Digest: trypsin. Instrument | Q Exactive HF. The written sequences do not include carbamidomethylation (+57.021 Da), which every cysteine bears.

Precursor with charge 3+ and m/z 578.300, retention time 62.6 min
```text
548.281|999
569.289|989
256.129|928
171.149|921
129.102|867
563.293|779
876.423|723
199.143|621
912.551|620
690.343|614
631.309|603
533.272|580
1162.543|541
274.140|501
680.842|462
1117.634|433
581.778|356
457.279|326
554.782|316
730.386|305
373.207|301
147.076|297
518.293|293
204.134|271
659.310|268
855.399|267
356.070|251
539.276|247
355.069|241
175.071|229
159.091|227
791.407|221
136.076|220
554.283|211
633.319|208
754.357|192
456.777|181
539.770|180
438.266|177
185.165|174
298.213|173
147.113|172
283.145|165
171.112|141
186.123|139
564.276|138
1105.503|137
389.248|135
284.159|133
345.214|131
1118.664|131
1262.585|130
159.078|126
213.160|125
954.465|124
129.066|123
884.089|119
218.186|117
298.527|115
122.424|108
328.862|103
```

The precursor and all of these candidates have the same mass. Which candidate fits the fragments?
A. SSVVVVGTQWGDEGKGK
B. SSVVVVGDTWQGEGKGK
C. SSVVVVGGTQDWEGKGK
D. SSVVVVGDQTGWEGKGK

Select A (SSVVVVGTQWGDEGKGK). The counts of b and y ions that match are 15 for A, 12 for B, 12 for C and 12 for D.

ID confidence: 99%
Peak identities: y1-H2O+ 129.102; a2+ 147.076; y1+ 147.113; imm. W 159.091; b2+ 175.071; y2-H2O+ 186.123; y2+ 204.134; b3-H2O+ 256.129; b3+ 274.140; internal-VVV 298.213; a4+ 345.214; b4+ 373.207; y4+ 389.248; y5+ 518.293; y11++ 581.778; y12++ 631.309; y6+ 633.319; y13++ 680.842; y7+ 690.343; y14++ 730.386; y8+ 876.423; y11+ 1162.543